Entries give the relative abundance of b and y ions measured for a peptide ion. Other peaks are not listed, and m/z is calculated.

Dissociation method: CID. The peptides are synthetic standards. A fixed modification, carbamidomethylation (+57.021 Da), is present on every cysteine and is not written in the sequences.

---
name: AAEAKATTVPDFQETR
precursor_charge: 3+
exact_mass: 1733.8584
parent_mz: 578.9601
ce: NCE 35
mz: [175.119, 203.108, 267.138, 272.124, 276.167, 322.174, 340.672, 343.161, 372.698, 398.185, 405.209, 422.232, 446.712, 471.256, 496.246, 528.272, 533.268, 542.293, 546.770, 597.293, 601.806, 643.341, 665.836, 680.336, 730.357, 732.378, 744.389, 780.881, 795.363, 796.899, 843.457, 892.416, 991.484, 1055.537, 1092.532, 1193.580, 1202.605]
relInt: [0.003, 0.001, 0.001, 0.003, 0.011, 0.001, 0.007, 0.008, 0.001, 0.006, 0.015, 0.077, 1.000, 0.016, 0.025, 0.011, 0.017, 0.006, 0.014, 0.002, 0.012, 0.008, 0.015, 0.013, 0.008, 0.035, 0.066, 0.013, 0.027, 0.071, 0.374, 0.285, 0.001, 0.005, 0.001, 0.001, 0.001]
ann: ["y(1)", "y(3)^2", "y(4)^2", "b(3)", "y(2)", "b(7)^2", "y(5)^2", "b(4)", "b(8)^2", "y(6)^2", "y(3)", "b(9)^2", "y(7)^2", "b(5)", "y(8)^2", "b(11)^2", "y(4)", "b(6)", "y(9)^2", "y(10)^2", "b(12)^2", "b(7)", "b(13)^2", "y(5)", "b(14)^2", "y(13)^2", "b(8)", "b(15)^2", "y(6)", "y(14)^2", "b(9)", "y(7)", "y(8)", "b(11)", "y(9)", "y(10)", "b(12)"]

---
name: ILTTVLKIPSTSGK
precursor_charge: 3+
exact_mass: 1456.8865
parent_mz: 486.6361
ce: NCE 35
mz: [147.113, 196.611, 204.134, 227.175, 288.653, 291.166, 328.223, 345.195, 385.263, 392.214, 409.243, 429.271, 441.805, 465.785, 479.246, 490.331, 515.319, 528.339, 533.847, 565.843, 576.299, 584.371, 616.366, 641.423, 656.398, 672.909, 689.383, 769.518, 817.478, 882.602, 930.562]
relInt: [0.001, 0.001, 0.001, 0.081, 0.117, 0.001, 0.010, 0.026, 0.016, 0.005, 0.012, 0.006, 0.052, 0.067, 0.009, 0.001, 0.039, 0.012, 0.001, 0.069, 0.155, 0.001, 1.000, 0.010, 0.009, 0.136, 0.012, 0.036, 0.001, 0.031, 0.001]
ann: ["y(1)", "y(4)^2", "y(2)", "b(2)", "y(6)^2", "y(3)", "b(3)", "y(7)^2", "b(7)^2", "y(4)", "y(8)^2", "b(4)", "b(8)^2", "y(9)^2", "y(5)", "b(9)^2", "y(10)^2", "b(5)", "b(10)^2", "y(11)^2", "y(6)", "b(11)^2", "y(12)^2", "b(6)", "b(13)^2", "y(13)^2", "y(7)", "b(7)", "y(8)", "b(8)", "y(9)"]

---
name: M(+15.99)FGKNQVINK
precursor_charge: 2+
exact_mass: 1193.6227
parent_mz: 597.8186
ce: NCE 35
mz: [261.156, 295.111, 297.639, 301.187, 352.133, 358.208, 361.668, 374.240, 411.202, 422.256, 450.767, 467.744, 473.308, 480.228, 524.301, 524.766, 601.367, 715.410, 722.329, 821.397, 843.505, 900.526, 934.482, 1047.595, 1048.524]
relInt: [0.708, 0.266, 0.015, 0.001, 0.157, 0.008, 0.024, 0.552, 0.121, 0.025, 0.281, 0.100, 0.244, 0.137, 0.237, 0.237, 0.020, 0.687, 0.166, 0.574, 0.208, 0.908, 1.000, 0.127, 0.458]
ann: ["y(2)", "b(2)", "b(5)^2", "y(5)^2", "b(3)", "y(6)^2", "b(6)^2", "y(3)", "b(7)^2", "y(7)^2", "y(8)^2", "b(8)^2", "y(4)", "b(4)", "y(9)^2", "b(9)^2", "y(5)", "y(6)", "b(6)", "b(7)", "y(7)", "y(8)", "b(8)", "y(9)", "b(9)"]

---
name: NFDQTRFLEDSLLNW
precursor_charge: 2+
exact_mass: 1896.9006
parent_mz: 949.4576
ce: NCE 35
mz: [319.140, 377.146, 432.224, 455.214, 505.204, 545.308, 576.278, 606.252, 632.340, 633.791, 677.307, 697.359, 733.849, 747.367, 761.388, 762.353, 790.391, 818.902, 847.413, 876.410, 892.436, 909.421, 989.494, 1022.505, 1136.562, 1151.548, 1266.575, 1292.663, 1353.607, 1393.711, 1466.691, 1521.770, 1579.775, 1636.797, 1693.818]
relInt: [0.186, 0.015, 0.096, 0.003, 0.044, 0.048, 0.019, 0.023, 0.067, 0.048, 0.204, 0.005, 0.323, 0.079, 0.035, 0.200, 0.520, 0.073, 1.000, 0.222, 0.025, 0.152, 0.059, 0.502, 0.075, 0.396, 0.286, 0.048, 0.170, 0.033, 0.365, 0.020, 0.622, 0.022, 0.014]
ann: ["y(2)", "b(3)", "y(3)", "b(7)^2", "b(4)", "y(4)", "b(9)^2", "b(5)", "y(5)", "b(10)^2", "b(11)^2", "y(11)^2", "b(12)^2", "y(6)", "y(12)^2", "b(6)", "b(13)^2", "y(13)^2", "b(14)^2", "y(7)", "y(14)^2", "b(7)", "y(8)", "b(8)", "y(9)", "b(9)", "b(10)", "y(10)", "b(11)", "y(11)", "b(12)", "y(12)", "b(13)", "y(13)", "b(14)"]

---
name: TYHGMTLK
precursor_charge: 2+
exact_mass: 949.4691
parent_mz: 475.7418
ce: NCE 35
mz: [147.113, 230.103, 260.197, 265.118, 275.157, 343.686, 346.147, 361.245, 402.177, 425.218, 459.199, 492.285, 549.307, 590.239, 686.365, 691.287, 804.371, 849.429]
relInt: [0.025, 0.001, 0.011, 0.059, 0.021, 1.000, 0.003, 0.018, 0.126, 0.091, 0.019, 0.014, 0.266, 0.016, 0.395, 0.019, 0.053, 0.004]
ann: ["y(1)", "b(4)^2", "y(2)", "b(2)", "y(5)^2", "y(6)^2", "b(6)^2", "y(3)", "b(3)", "y(7)^2", "b(4)", "y(4)", "y(5)", "b(5)", "y(6)", "b(6)", "b(7)", "y(7)"]

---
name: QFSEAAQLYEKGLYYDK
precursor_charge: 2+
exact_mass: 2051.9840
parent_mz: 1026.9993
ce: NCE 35
mz: [363.166, 425.203, 492.209, 508.258, 563.246, 588.266, 634.283, 646.332, 648.317, 676.828, 701.350, 710.361, 733.370, 758.372, 762.342, 781.398, 814.901, 845.920, 875.426, 886.467, 889.436, 896.433, 953.947, 1015.509, 1038.489, 1167.532, 1178.573, 1291.657, 1295.627, 1352.648, 1419.715, 1465.732, 1490.753, 1561.790, 1628.796, 1690.832, 1777.864, 1791.859, 1906.886, 1924.933]
relInt: [0.020, 0.365, 0.023, 0.001, 0.047, 0.506, 0.083, 0.006, 0.006, 0.041, 0.156, 0.093, 0.039, 0.833, 0.061, 0.329, 0.076, 0.144, 0.140, 0.779, 0.587, 0.038, 0.417, 0.332, 0.057, 0.180, 1.000, 0.704, 0.071, 0.044, 0.396, 0.259, 0.359, 0.213, 0.121, 0.048, 0.106, 0.056, 0.042, 0.011]
ann: ["b(3)", "y(3)", "b(4)", "y(8)^2", "b(5)", "y(4)", "b(6)", "y(10)^2", "b(11)^2", "b(12)^2", "y(5)", "y(11)^2", "b(13)^2", "y(6)", "b(7)", "y(13)^2", "b(14)^2", "y(14)^2", "b(8)", "y(7)", "y(15)^2", "b(15)^2", "b(16)^2", "y(8)", "b(9)", "b(10)", "y(9)", "y(10)", "b(11)", "b(12)", "y(11)", "b(13)", "y(12)", "y(13)", "b(14)", "y(14)", "y(15)", "b(15)", "b(16)", "y(16)"]

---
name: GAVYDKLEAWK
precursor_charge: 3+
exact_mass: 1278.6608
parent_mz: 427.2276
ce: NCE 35
mz: [129.066, 147.113, 202.618, 228.134, 267.140, 317.663, 323.682, 333.192, 374.205, 387.729, 391.198, 404.229, 445.243, 474.245, 506.225, 526.774, 533.272, 567.285, 576.308, 611.827, 634.320, 646.356, 747.404, 774.451, 876.446, 889.478]
relInt: [0.035, 0.004, 0.001, 0.106, 0.002, 0.003, 0.010, 0.003, 0.017, 0.012, 0.035, 0.031, 0.146, 0.006, 0.005, 0.588, 0.023, 0.016, 1.000, 0.007, 0.003, 0.004, 0.003, 0.001, 0.001, 0.001]
ann: ["b(2)", "y(1)", "y(3)^2", "b(3)", "y(4)^2", "b(6)^2", "y(5)^2", "y(2)", "b(7)^2", "y(6)^2", "b(4)", "y(3)", "y(7)^2", "b(9)^2", "b(5)", "y(8)^2", "y(4)", "b(10)^2", "y(9)^2", "y(10)^2", "b(6)", "y(5)", "b(7)", "y(6)", "b(8)", "y(7)"]

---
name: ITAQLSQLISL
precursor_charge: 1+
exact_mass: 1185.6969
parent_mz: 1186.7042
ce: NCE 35
mz: [414.235, 527.319, 573.361, 614.351, 660.393, 742.409, 773.477, 855.493, 901.535, 968.578, 972.572, 1055.609, 1073.620]
relInt: [0.018, 0.022, 0.003, 0.020, 0.022, 0.140, 0.010, 0.580, 0.018, 1.000, 0.016, 0.277, 0.016]
ann: ["b(4)", "b(5)", "y(5)", "b(6)", "y(6)", "b(7)", "y(7)", "b(8)", "y(8)", "b(9)", "y(9)", "b(10)", "y(10)"]

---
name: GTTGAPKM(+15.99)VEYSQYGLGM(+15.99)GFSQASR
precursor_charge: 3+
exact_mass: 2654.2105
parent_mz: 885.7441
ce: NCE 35
mz: [260.124, 262.151, 307.169, 317.146, 333.188, 348.177, 388.183, 430.221, 450.206, 461.247, 478.716, 485.235, 494.742, 535.258, 548.279, 563.769, 576.274, 613.330, 619.790, 645.301, 683.819, 695.347, 709.330, 752.369, 760.366, 765.351, 793.861, 834.378, 850.403, 859.434, 898.899, 899.404, 948.433, 952.432, 956.425, 980.943, 988.477, 1054.477, 1069.510, 1085.998, 1097.993, 1126.531, 1134.525, 1151.540, 1162.022, 1170.043, 1197.541, 1198.554, 1238.572, 1241.057, 1289.594, 1299.602, 1366.631, 1417.653, 1504.685, 1529.694, 1586.716, 1699.800, 1756.821]
relInt: [0.001, 0.058, 0.002, 0.004, 0.135, 0.002, 0.041, 0.010, 0.014, 0.148, 0.019, 0.014, 0.009, 0.035, 0.517, 0.184, 0.055, 0.030, 0.044, 0.183, 0.154, 0.142, 0.096, 0.551, 0.023, 0.576, 0.280, 0.076, 0.859, 0.051, 0.012, 0.281, 0.026, 0.496, 1.000, 0.198, 0.089, 0.779, 0.123, 0.019, 0.310, 0.586, 0.162, 0.116, 0.506, 0.023, 0.602, 0.242, 0.060, 0.434, 0.187, 0.006, 0.121, 0.013, 0.012, 0.084, 0.013, 0.019, 0.001]
ann: ["b(3)", "y(2)", "b(7)^2", "b(4)", "y(3)", "y(6)^2", "b(5)", "b(9)^2", "y(8)^2", "y(4)", "y(9)^2", "b(6)", "b(10)^2", "y(10)^2", "y(5)", "y(11)^2", "b(11)^2", "b(7)", "b(12)^2", "y(12)^2", "b(13)^2", "y(6)", "y(13)^2", "y(7)", "b(8)", "b(14)^2", "b(15)^2", "y(15)^2", "b(16)^2", "b(9)", "y(16)^2", "y(8)", "y(17)^2", "b(18)^2", "y(9)", "b(19)^2", "b(10)", "b(20)^2", "y(10)", "y(19)^2", "b(21)^2", "y(11)", "y(20)^2", "b(11)", "b(22)^2", "y(21)^2", "b(23)^2", "y(22)^2", "b(12)", "b(24)^2", "y(12)", "y(24)^2", "b(13)", "y(13)", "y(14)", "b(14)", "b(15)", "b(16)", "b(17)"]

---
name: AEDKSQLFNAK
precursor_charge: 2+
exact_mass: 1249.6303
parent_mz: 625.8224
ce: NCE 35
mz: [201.087, 218.150, 266.124, 316.114, 330.153, 332.193, 360.706, 386.695, 404.222, 444.209, 460.230, 468.269, 479.261, 517.251, 525.783, 531.241, 552.770, 590.304, 592.345, 659.299, 720.404, 772.384, 807.436, 919.452, 935.531, 1033.495, 1050.558, 1104.532, 1179.600]
relInt: [0.029, 0.035, 0.001, 0.025, 0.001, 0.079, 0.001, 0.002, 0.005, 0.051, 0.011, 0.238, 0.179, 0.125, 1.000, 0.047, 0.030, 0.055, 0.128, 0.042, 0.130, 0.098, 0.585, 0.098, 0.064, 0.060, 0.083, 0.070, 0.002]
ann: ["b(2)", "y(2)", "b(5)^2", "b(3)", "b(6)^2", "y(3)", "y(6)^2", "b(7)^2", "y(7)^2", "b(4)", "b(8)^2", "y(8)^2", "y(4)", "b(9)^2", "y(9)^2", "b(5)", "b(10)^2", "y(10)^2", "y(5)", "b(6)", "y(6)", "b(7)", "y(7)", "b(8)", "y(8)", "b(9)", "y(9)", "b(10)", "y(10)"]

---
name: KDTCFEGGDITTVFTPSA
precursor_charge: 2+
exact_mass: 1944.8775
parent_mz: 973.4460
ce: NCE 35
mz: [274.140, 345.177, 375.187, 505.208, 522.256, 562.240, 621.324, 652.276, 663.288, 722.372, 781.319, 786.356, 823.420, 836.880, 838.340, 885.406, 895.361, 928.922, 936.504, 1010.388, 1051.531, 1108.552, 1123.472, 1165.573, 1224.520, 1294.616, 1325.568, 1424.636, 1441.685, 1571.705, 1601.715, 1672.752, 1702.763]
relInt: [0.082, 0.008, 0.209, 0.029, 0.135, 0.004, 0.042, 0.049, 0.013, 0.066, 0.159, 0.077, 0.119, 0.363, 0.093, 0.083, 0.043, 0.225, 0.071, 0.097, 0.008, 0.015, 0.228, 0.061, 0.165, 0.037, 0.193, 0.733, 0.018, 0.448, 0.002, 1.000, 0.005]
ann: ["y(3)", "b(3)", "y(4)", "b(4)", "y(5)", "b(10)^2", "y(6)", "b(5)", "b(12)^2", "y(7)", "b(6)", "b(14)^2", "y(8)", "b(15)^2", "b(7)", "b(16)^2", "b(8)", "b(17)^2", "y(9)", "b(9)", "y(10)", "y(11)", "b(10)", "y(12)", "b(11)", "y(13)", "b(12)", "b(13)", "y(14)", "b(14)", "y(15)", "b(15)", "y(16)"]